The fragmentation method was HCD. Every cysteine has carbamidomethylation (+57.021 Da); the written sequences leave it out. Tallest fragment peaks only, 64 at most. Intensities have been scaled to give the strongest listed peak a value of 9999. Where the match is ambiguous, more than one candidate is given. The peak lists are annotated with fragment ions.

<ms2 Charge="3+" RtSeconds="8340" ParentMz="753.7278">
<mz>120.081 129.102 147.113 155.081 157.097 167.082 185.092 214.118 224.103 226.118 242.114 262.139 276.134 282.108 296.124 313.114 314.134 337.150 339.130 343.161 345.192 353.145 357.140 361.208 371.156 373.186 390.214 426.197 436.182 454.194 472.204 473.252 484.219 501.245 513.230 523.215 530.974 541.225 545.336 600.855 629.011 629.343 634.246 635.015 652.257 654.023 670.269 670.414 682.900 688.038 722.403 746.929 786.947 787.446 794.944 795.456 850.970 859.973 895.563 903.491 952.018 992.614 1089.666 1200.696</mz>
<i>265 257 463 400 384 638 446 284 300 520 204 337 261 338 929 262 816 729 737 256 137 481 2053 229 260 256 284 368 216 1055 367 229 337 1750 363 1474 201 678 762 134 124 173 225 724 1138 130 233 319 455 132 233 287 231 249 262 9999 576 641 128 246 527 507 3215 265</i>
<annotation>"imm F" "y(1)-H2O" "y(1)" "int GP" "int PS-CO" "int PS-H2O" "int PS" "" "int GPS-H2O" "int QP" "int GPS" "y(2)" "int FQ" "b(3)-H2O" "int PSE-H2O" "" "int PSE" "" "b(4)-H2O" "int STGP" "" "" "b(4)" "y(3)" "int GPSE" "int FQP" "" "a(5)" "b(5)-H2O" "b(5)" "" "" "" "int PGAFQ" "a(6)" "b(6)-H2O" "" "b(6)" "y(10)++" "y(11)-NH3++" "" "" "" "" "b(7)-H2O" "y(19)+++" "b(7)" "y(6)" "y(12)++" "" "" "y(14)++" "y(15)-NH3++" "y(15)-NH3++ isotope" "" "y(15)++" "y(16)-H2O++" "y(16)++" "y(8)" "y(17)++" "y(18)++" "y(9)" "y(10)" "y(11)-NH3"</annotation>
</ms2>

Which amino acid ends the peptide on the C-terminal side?
Lysine (K)

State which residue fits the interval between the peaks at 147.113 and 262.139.
The distance between the peaks is 115.026, which fits the residue mass of aspartate (D), 115.027.

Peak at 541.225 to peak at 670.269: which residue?
Delta = 129.044; match: glutamate (E) (residue mass 129.043).

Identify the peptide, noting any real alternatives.
1. (-17.03)-QSTGPSEPGAFQPPPKPVIVDK (99%)